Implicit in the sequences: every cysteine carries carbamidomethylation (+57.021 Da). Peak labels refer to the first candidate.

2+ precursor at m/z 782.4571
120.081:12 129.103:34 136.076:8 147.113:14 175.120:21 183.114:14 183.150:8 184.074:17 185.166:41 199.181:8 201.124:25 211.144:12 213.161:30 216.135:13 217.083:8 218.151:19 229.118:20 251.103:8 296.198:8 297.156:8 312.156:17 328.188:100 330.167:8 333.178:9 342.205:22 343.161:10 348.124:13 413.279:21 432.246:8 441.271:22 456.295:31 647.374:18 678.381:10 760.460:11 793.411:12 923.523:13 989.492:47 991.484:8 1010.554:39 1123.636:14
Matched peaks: 147.11 (y1) | 218.15 (y2) | 333.18 (y3) | 432.25 (y4) | 647.37 (y6) | 760.46 (y7) | 923.52 (y8) | 1010.55 (y9) | 1123.64 (y10) | 213.16 (b2) | 328.19 (b3) | 441.27 (b4) | 129.10 (y1-H2O) | 201.12 (y2-NH3) | 185.17 (a2) | 413.28 (a4) | 216.14 (internal SK) | 229.12 (internal LD) | 251.10 (internal SY) | 342.21 (internal LDL) | 136.08 (imm. Y)
Top candidate: VLDLISYISKVDAK, firm
Mods: none
Molecular formula: C72H122N16O22
Calculated monoisotopic mass: 1562.8920 Da
Mass error: +4.9 ppm
Share of listed intensity explained: 64%
Bonds covered: 11 of 13
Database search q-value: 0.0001
Order taken from the database: V1-L2, S9-K10

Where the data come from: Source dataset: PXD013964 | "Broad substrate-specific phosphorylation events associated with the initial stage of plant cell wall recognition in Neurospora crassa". The sample was obtained from Neurospora crassa. Experimental condition: strain: FGSC 2489; genotype: wild type; medium: Vogel's salts, pre-grown on 2% sucrose; treatment: D-xylose; dose: 2 mM; time: 2 minute. Peptides were generated by digestion with trypsin. Acquisition was done on Q Exactive.